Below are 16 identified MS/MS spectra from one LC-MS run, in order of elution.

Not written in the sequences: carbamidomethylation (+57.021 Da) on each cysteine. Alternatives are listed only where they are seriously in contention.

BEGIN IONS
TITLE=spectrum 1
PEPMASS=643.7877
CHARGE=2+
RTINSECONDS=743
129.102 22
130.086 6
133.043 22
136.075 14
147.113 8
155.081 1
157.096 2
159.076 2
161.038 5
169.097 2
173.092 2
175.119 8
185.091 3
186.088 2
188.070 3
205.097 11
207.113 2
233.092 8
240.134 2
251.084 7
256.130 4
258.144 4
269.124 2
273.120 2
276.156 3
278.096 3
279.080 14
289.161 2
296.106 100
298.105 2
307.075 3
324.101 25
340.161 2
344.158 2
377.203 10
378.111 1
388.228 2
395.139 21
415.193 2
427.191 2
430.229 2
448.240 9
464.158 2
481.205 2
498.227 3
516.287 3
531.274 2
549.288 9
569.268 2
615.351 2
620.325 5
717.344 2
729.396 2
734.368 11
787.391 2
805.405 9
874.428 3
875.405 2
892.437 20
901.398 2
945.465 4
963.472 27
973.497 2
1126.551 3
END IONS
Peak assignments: 147.113 is y1 | 276.156 is y2 | 377.203 is y3 | 448.240 is y4 | 549.288 is y5 | 620.325 is y6 | 734.368 is y7 | 805.405 is y8 | 892.437 is y9 | 963.472 is y10 | 324.101 is b2 | 395.139 is b3 | 129.102 is y1-H2O | 130.086 is y1-NH3 | 258.144 is y2-H2O | 430.229 is y4-H2O | 531.274 is y5-H2O | 717.344 is y7-NH3 | 787.391 is y8-H2O | 874.428 is y9-H2O | 875.405 is y9-NH3 | 945.465 is y10-H2O | 464.158 is b4-H2O | 133.043 is a1 | 296.106 is a2 | 155.081 is internal AT-H2O | 159.076 is internal AS | 173.092 is internal AT | 186.088 is internal AN | 273.120 is internal SAN | 344.158 is internal ASAN | 136.075 is Y immonium
Sequence: CYASANATATEK (0.99)
Precursor neutral mass: 1285.561 Da
Order not fixed by the main ion series: C1-Y2

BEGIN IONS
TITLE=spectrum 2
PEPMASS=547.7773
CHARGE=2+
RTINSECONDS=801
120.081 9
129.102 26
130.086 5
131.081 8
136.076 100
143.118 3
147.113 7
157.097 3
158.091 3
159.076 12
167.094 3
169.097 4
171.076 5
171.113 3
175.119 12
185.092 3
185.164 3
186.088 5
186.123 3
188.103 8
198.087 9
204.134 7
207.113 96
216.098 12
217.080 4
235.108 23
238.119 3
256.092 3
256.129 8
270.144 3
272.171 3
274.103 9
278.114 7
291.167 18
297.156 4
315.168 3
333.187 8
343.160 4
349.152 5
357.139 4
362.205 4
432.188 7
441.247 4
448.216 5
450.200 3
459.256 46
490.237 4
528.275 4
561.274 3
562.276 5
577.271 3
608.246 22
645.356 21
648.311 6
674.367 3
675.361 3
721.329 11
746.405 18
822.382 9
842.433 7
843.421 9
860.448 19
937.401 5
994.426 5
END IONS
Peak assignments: 147.113 is y1 | 204.134 is y2 | 291.167 is y3 | 362.205 is y4 | 459.256 is y5 | 645.356 is y7 | 746.405 is y8 | 860.448 is y9 | 235.108 is b2 | 349.152 is b3 | 450.200 is b4 | 129.102 is y1-H2O | 130.086 is y1-NH3 | 186.123 is y2-H2O | 441.247 is y5-H2O | 528.275 is y6-H2O | 842.433 is y9-H2O | 843.421 is y9-NH3 | 432.188 is b4-H2O | 207.113 is a2 | 131.081 is internal AS-CO | 157.097 is internal SP-CO | 159.076 is internal AS | 169.097 is internal PA | 185.092 is internal SP | 188.103 is internal NT-CO | 198.087 is internal NT-H2O | 216.098 is internal NT | 238.119 is internal SPA-H2O | 256.129 is internal SPA | 278.114 is internal YN | 297.156 is internal NTV-H2O | 315.168 is internal NTV | 343.160 is internal SPAS | 136.076 is Y immonium
Sequence: AYNTVSPASGK (0.99)
Precursor neutral mass: 1093.540 Da
Order not fixed by the main ion series: A1-Y2, V5-S6

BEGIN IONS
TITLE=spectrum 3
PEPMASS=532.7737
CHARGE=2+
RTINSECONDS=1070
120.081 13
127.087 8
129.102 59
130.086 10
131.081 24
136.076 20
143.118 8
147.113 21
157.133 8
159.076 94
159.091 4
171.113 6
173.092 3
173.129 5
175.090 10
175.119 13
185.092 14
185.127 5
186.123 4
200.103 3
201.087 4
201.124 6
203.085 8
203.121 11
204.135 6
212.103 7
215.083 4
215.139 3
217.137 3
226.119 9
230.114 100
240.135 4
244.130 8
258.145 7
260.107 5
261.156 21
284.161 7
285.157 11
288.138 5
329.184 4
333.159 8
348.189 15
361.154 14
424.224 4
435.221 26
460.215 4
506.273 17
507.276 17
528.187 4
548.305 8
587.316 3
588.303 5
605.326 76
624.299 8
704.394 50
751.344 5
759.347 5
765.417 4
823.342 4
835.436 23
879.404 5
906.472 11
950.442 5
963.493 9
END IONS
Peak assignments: 147.113 is y1 | 261.156 is y2 | 348.189 is y3 | 435.221 is y4 | 548.305 is y5 | 605.326 is y6 | 704.394 is y7 | 835.436 is y8 | 906.472 is y9 | 963.493 is y10 | 159.076 is b2 | 230.114 is b3 | 361.154 is b4 | 129.102 is y1-H2O | 130.086 is y1-NH3 | 244.130 is y2-NH3 | 587.316 is y6-H2O | 588.303 is y6-NH3 | 212.103 is b3-H2O | 131.081 is a2 | 333.159 is a4 | 143.118 is internal GL-CO | 171.113 is internal GL | 173.129 is internal LS-CO | 175.090 is internal AM-CO | 201.124 is internal LS | 203.085 is internal AM | 240.135 is internal GLS-H2O | 258.145 is internal GLS | 260.107 is internal GAM | 288.138 is internal MVG
Sequence: TGAMVGLSSNK (0.99)
Precursor neutral mass: 1063.533 Da
Order not fixed by the main ion series: none

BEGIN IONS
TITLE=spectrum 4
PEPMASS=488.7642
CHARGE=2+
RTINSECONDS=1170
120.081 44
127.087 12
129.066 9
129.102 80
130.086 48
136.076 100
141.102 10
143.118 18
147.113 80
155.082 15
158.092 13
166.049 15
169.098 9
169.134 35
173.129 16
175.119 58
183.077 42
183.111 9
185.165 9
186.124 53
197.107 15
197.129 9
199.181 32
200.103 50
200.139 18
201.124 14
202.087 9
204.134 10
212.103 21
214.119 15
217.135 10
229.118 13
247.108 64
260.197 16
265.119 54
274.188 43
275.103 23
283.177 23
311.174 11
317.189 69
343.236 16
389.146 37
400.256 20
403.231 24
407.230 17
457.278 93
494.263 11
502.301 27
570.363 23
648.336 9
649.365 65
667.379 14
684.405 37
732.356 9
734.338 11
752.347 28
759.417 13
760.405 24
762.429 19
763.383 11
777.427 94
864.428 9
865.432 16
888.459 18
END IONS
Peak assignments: 175.119 is y1 | 274.188 is y2 | 403.231 is y3 | 502.301 is y4 | 649.365 is y5 | 777.427 is y6 | 200.103 is b2 | 158.092 is y1-NH3 | 759.417 is y6-H2O | 760.405 is y6-NH3 | 888.459 is y7-NH3 | 183.077 is b2-NH3 | 120.081 is F immonium
Sequence: AQQFVEVR (0.99)
Precursor neutral mass: 975.514 Da
Order not fixed by the main ion series: A1-Q2

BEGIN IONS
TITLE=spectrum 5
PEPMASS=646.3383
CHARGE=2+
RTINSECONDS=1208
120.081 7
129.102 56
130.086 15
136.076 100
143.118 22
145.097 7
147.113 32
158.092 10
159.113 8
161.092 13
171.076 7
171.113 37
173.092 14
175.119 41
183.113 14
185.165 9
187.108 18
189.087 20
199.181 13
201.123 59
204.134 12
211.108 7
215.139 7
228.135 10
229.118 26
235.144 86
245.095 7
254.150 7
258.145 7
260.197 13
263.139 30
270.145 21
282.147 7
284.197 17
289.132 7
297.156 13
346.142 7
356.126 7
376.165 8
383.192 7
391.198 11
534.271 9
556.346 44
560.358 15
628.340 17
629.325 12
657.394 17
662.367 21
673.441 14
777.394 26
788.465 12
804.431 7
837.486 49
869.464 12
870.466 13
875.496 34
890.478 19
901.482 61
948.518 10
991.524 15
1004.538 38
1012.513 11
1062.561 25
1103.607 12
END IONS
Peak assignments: 147.113 is y1 | 260.197 is y2 | 556.346 is y5 | 657.394 is y6 | 804.431 is y7 | 901.482 is y8 | 263.139 is b2 | 391.198 is b3 | 129.102 is y1-H2O | 130.086 is y1-NH3 | 837.486 is y8-CH4SO | 1012.513 is y9-NH3 | 235.144 is a2 | 270.145 is internal TPA | 297.156 is internal PAQ | 346.142 is internal PM(ox)T | 136.076 is Y immonium
Sequence: YVQPM(ox)TPAQLK (0.99)
Precursor neutral mass: 1290.662 Da
Order not fixed by the main ion series: Y1-V2, P7-Q9
Likely also present: TSVESDISGLRK/2 at m/z 646.35, with 189.087 is b2 | 673.441 is y6 | 788.465 is y7 | 875.496 is y8 | 1004.538 is y9 | 1103.607 is y10

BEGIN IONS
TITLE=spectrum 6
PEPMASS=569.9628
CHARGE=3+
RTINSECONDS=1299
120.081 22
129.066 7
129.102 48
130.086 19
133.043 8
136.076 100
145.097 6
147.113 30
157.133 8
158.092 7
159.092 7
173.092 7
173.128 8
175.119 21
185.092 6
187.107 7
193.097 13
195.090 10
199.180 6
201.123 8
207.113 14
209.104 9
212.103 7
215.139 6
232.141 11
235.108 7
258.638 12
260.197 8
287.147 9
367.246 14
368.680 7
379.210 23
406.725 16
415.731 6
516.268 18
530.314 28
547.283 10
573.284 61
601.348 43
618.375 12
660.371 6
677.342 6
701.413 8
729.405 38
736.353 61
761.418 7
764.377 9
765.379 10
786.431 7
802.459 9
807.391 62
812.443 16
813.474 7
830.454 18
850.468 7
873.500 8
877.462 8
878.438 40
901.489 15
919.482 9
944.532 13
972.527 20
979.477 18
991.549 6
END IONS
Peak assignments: 175.119 is y1 | 232.141 is y2 | 379.210 is y3 | 516.268 is y4 | 258.638 is y4²⁺ | 287.147 is y5²⁺ | 736.353 is y6 | 368.680 is y6²⁺ | 807.391 is y7 | 979.477 is y9 | 367.246 is b3 | 530.314 is b4 | 601.348 is b5 | 729.405 is b6 | 830.454 is b7 | 415.731 is b7²⁺ | 901.489 is b8 | 972.527 is b9 | 158.092 is y1-NH3 | 812.443 is b7-H2O | 406.725 is b7-H2O²⁺ | 701.413 is a6 | 802.459 is a7 | 873.500 is a8 | 944.532 is a9 | 145.097 is internal TA-CO | 173.092 is internal TA | 195.090 is internal GH | 207.113 is internal YA-CO | 235.108 is internal YA | 120.081 is F immonium | 136.076 is Y immonium
Sequence: RPIYAQTAAYGHFGR (0.99)
Precursor neutral mass: 1706.867 Da
Order not fixed by the main ion series: R1-I3

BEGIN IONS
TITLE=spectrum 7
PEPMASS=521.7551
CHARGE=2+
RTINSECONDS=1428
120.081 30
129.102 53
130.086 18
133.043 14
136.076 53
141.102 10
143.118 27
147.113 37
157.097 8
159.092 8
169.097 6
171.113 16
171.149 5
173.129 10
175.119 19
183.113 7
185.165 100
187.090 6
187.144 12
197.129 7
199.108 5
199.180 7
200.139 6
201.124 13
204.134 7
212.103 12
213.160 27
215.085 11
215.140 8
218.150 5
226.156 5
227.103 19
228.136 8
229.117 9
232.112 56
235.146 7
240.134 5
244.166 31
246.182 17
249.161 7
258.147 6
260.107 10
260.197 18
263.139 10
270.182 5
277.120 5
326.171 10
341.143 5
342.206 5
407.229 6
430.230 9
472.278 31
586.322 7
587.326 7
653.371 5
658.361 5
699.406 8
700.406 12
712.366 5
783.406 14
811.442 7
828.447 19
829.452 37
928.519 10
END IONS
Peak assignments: 147.113 is y1 | 244.166 is y2 | 407.229 is y3 | 712.366 is y6 | 783.406 is y7 | 260.107 is b2 | 129.102 is y1-H2O | 130.086 is y1-NH3 | 226.156 is y2-H2O | 133.043 is a1 | 232.112 is a2 | 240.134 is internal VAS-H2O | 258.147 is internal VAS | 120.081 is F immonium | 136.076 is Y immonium
Sequence: CVASAFYPK (0.98)
Precursor neutral mass: 1041.496 Da
Order not fixed by the main ion series: C1-V2, S4-F6

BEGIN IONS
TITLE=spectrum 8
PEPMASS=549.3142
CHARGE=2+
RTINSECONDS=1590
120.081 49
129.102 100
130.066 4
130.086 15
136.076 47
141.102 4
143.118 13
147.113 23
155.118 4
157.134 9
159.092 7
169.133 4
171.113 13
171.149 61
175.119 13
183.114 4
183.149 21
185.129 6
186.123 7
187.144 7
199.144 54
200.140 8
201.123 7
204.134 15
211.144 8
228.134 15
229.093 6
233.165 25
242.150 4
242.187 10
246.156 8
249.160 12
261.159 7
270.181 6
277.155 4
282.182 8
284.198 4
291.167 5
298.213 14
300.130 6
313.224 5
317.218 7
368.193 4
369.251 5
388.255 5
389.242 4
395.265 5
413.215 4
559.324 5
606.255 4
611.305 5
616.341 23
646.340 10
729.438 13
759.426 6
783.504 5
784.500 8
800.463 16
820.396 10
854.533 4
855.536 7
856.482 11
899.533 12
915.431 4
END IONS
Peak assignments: 147.113 is y1 | 317.218 is y3 | 388.255 is y4 | 646.340 is y6 | 759.426 is y7 | 856.482 is y8 | 242.150 is b3 | 129.102 is y1-H2O | 130.086 is y1-NH3
Sequence: AGLPIEEAAVK (0.90)
Precursor neutral mass: 1096.614 Da
Order not fixed by the main ion series: A1-L3, A9-V10

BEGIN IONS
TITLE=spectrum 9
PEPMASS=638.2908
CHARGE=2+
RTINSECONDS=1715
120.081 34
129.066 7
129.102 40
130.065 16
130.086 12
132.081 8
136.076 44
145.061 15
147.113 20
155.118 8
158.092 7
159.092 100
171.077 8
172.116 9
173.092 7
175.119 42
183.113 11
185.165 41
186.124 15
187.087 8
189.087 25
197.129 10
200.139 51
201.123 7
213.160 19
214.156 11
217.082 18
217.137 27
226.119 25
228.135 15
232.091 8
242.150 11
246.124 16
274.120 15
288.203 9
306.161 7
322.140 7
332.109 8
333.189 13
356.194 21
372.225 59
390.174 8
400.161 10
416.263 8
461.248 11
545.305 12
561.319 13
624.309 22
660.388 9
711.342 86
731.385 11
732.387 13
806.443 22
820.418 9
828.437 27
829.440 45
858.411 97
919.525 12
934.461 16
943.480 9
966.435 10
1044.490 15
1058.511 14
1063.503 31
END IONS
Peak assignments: 175.119 is y1 | 333.189 is y3 | 461.248 is y4 | 624.309 is y5 | 711.342 is y6 | 858.411 is y7 | 1044.490 is y8 | 145.061 is b2 | 232.091 is b3 | 158.092 is y1-NH3 | 400.161 is b4-H2O | 120.081 is F immonium | 136.076 is Y immonium | 159.092 is W immonium
Sequence: SGSWFSYQGTR (0.99)
Precursor neutral mass: 1274.567 Da
Order not fixed by the main ion series: S1-G2, G9-T10
Likely also present: LVENCVCLLR/2 at m/z 638.33, with 213.160 is b2 | 288.203 is y2 | 561.319 is y4 | 660.388 is y5 | 820.418 is y6 | 934.461 is y7 | 1063.503 is y8

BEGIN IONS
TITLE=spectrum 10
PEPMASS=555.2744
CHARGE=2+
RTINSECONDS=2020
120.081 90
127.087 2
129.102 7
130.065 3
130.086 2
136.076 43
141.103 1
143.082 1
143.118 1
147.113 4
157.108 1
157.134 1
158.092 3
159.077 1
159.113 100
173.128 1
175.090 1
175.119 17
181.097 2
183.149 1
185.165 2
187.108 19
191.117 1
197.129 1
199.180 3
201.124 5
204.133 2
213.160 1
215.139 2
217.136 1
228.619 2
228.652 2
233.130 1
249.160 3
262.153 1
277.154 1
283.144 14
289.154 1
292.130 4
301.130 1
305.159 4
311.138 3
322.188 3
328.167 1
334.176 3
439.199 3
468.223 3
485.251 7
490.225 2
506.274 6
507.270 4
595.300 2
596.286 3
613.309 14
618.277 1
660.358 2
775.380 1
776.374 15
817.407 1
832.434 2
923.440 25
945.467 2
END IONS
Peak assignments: 175.119 is y1 | 322.188 is y2 | 485.251 is y3 | 613.309 is y4 | 776.374 is y5 | 923.440 is y6 | 187.108 is b2 | 334.176 is b3 | 157.108 is y1-H2O | 158.092 is y1-NH3 | 305.159 is y2-NH3 | 468.223 is y3-NH3 | 595.300 is y4-H2O | 596.286 is y4-NH3 | 159.113 is a2 | 283.144 is internal FY-CO | 292.130 is internal YQ | 311.138 is internal FY | 439.199 is internal FYQ | 120.081 is F immonium | 136.076 is Y immonium
Sequence: SVFYQYFR (0.99)
Precursor neutral mass: 1108.534 Da
Order not fixed by the main ion series: S1-V2

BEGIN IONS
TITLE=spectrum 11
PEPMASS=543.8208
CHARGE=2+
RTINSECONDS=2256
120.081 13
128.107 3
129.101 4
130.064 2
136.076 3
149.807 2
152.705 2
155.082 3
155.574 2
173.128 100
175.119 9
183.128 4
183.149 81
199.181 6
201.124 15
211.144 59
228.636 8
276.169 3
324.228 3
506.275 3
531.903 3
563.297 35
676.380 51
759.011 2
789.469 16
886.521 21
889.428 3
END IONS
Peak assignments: 175.119 is y1 | 276.169 is y2 | 506.275 is y4 | 563.297 is y5 | 676.380 is y6 | 789.469 is y7 | 886.521 is y8 | 201.124 is b2 | 173.128 is a2 | 183.149 is internal IP-CO | 211.144 is internal IP | 324.228 is internal IPL
Sequence: SIPLIGMVTR (0.99)
Precursor neutral mass: 1085.627 Da
Order not fixed by the main ion series: S1-I2, M7-V8

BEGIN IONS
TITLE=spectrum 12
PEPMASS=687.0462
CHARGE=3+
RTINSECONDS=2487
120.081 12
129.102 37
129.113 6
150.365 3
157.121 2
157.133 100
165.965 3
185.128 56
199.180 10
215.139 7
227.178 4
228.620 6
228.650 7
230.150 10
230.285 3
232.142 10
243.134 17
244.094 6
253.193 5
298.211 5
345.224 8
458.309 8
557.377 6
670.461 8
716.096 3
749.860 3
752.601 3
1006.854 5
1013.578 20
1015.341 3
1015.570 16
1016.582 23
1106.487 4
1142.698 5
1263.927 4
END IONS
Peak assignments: 232.142 is y2 | 345.224 is y3 | 458.309 is y4 | 557.377 is y5 | 670.461 is y6 | 1013.578 is y9 | 185.128 is b2 | 298.211 is b3 | 157.133 is a2 | 199.180 is internal LI-CO | 215.139 is internal IE-CO | 227.178 is internal LI | 230.150 is internal TK | 243.134 is internal IE | 244.094 is internal DQ | 120.081 is F immonium | 129.113 is R immonium
Sequence: ALIEFDQTKPMDIVLIGR (0.90)
Precursor neutral mass: 2058.117 Da
Order not fixed by the main ion series: A1-L2, E4-K9, P10-D12, G17-R18

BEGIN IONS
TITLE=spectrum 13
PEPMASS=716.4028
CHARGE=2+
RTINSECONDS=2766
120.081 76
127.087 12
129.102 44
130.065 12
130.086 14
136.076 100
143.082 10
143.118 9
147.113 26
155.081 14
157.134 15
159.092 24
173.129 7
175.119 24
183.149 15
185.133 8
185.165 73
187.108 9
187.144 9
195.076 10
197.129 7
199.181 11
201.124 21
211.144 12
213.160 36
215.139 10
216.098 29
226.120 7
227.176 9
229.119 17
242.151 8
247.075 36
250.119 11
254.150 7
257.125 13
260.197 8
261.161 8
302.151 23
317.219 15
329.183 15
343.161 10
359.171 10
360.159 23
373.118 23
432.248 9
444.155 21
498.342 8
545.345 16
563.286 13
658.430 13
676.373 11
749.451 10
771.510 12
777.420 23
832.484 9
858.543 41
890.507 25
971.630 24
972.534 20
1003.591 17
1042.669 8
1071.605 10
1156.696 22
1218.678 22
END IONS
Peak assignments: 175.119 is y1 | 545.345 is y5 | 658.430 is y6 | 771.510 is y7 | 858.543 is y8 | 971.630 is y9 | 1042.669 is y10 | 1156.696 is y11 | 373.118 is b3-NH3 | 444.155 is b4-NH3
Sequence: QM(ox)NALSLLGLLSR (0.99)
Precursor neutral mass: 1430.791 Da
Order not fixed by the main ion series: Q1-M2, G9-S12

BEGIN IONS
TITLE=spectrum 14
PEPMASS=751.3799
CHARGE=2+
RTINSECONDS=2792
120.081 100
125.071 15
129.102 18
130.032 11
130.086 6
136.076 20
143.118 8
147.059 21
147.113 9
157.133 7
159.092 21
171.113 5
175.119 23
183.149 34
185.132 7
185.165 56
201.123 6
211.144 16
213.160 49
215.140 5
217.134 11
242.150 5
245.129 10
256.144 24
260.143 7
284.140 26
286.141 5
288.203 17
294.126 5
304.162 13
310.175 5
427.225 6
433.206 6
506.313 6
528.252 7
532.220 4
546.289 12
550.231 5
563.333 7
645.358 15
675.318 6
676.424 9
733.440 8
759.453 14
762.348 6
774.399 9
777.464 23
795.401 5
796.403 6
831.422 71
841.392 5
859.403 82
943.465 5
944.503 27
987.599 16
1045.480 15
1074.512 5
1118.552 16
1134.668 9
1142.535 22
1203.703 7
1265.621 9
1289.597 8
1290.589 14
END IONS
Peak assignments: 147.113 is y1 | 310.175 is y2 | 528.252 is y4 | 675.318 is y5 | 762.348 is y6 | 859.403 is y7 | 1045.480 is y8 | 1142.535 is y9 | 1289.597 is y10 | 213.160 is b2 | 129.102 is y1-H2O | 130.086 is y1-NH3 | 841.392 is y7-H2O | 185.165 is a2 | 217.134 is internal FP-CO | 245.129 is internal FP | 256.144 is internal PW-CO | 284.140 is internal PW | 550.231 is internal PSFSM | 120.081 is F immonium | 136.076 is Y immonium | 159.092 is W immonium
Sequence: IVFPWPSFSMYK (0.99)
Precursor neutral mass: 1500.745 Da
Order not fixed by the main ion series: I1-V2, S9-M10

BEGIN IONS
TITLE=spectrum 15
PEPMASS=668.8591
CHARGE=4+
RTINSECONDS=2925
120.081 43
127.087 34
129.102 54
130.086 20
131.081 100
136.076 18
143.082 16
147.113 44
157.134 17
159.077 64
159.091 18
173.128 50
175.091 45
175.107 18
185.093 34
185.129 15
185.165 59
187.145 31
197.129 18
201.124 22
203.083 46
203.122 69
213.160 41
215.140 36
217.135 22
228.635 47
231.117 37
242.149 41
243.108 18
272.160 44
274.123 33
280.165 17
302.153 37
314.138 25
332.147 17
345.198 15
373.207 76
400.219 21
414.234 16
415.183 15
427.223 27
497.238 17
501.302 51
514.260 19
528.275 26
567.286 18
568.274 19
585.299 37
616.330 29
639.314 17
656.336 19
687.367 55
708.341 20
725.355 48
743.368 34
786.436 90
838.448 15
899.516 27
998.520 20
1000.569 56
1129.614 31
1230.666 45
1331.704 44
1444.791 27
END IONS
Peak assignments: 147.113 is y1 | 373.207 is y3 | 501.302 is y4 | 616.330 is y5 | 687.367 is y6 | 786.436 is y7 | 899.516 is y8 | 1000.569 is y9 | 1129.614 is y10 | 1230.666 is y11 | 1331.704 is y12 | 1444.791 is y13 | 159.077 is b2 | 272.160 is b3 | 400.219 is b4 | 514.260 is b5 | 585.299 is b6 | 656.336 is b7 | 743.368 is b8 | 998.520 is b11 | 129.102 is y1-H2O | 130.086 is y1-NH3 | 242.149 is y4-H2O²⁺ | 497.238 is b5-NH3 | 567.286 is b6-H2O | 568.274 is b6-NH3 | 639.314 is b7-NH3 | 725.355 is b8-H2O | 838.448 is b9-H2O | 131.081 is a2 | 143.082 is internal AA | 157.134 is internal AL-CO | 173.128 is internal SI-CO | 175.091 is internal AM-CO | 185.129 is internal AL | 185.165 is internal VL-CO | 187.145 is internal LT-CO | 197.129 is internal LT-H2O | 201.124 is internal SI | 203.083 is internal AM | 203.122 is internal MV-CO | 213.160 is internal VL | 215.140 is internal LT | 231.117 is internal MV | 243.108 is internal QN | 274.123 is internal AAM | 302.153 is internal AMV | 332.147 is internal TTE | 414.234 is internal VADK
Sequence: SALQNAASIAAMVLTTETIVADKPEK (0.99)
Precursor neutral mass: 2671.407 Da
Order not fixed by the main ion series: S1-A2, I9-A11, M12-V13, P24-E25

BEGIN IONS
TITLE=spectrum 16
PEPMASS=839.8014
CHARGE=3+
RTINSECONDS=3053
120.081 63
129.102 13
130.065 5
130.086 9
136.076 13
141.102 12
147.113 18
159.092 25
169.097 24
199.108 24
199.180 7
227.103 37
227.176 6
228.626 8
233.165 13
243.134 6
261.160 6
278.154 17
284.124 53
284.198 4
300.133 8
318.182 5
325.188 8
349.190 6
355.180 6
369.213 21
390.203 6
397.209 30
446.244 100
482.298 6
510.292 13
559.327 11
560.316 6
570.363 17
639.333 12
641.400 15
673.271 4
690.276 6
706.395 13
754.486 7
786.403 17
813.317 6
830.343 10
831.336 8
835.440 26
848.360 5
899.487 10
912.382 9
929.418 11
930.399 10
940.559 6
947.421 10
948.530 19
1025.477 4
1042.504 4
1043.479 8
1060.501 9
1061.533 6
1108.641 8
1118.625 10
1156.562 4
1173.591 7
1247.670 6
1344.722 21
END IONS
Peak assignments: 147.113 is y1 | 570.363 is y5 | 641.400 is y6 | 754.486 is y7 | 940.559 is y8 | 261.160 is b2 | 318.182 is b3 | 129.102 is y1-H2O | 130.086 is y1-NH3 | 233.165 is a2 | 284.198 is internal IGI | 325.188 is internal PVQ | 355.180 is internal PAW | 120.081 is F immonium | 136.076 is Y immonium | 159.092 is W immonium
Sequence: FIGILIENYAGAFPAWLAPVQVK (0.90)
Precursor neutral mass: 2516.382 Da
Order not fixed by the main ion series: F1-I2, I4-A15, P19-V22

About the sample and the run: The protease used was trypsin. The mass spectrometer used was Q Exactive HF, with HCD as the fragmentation method.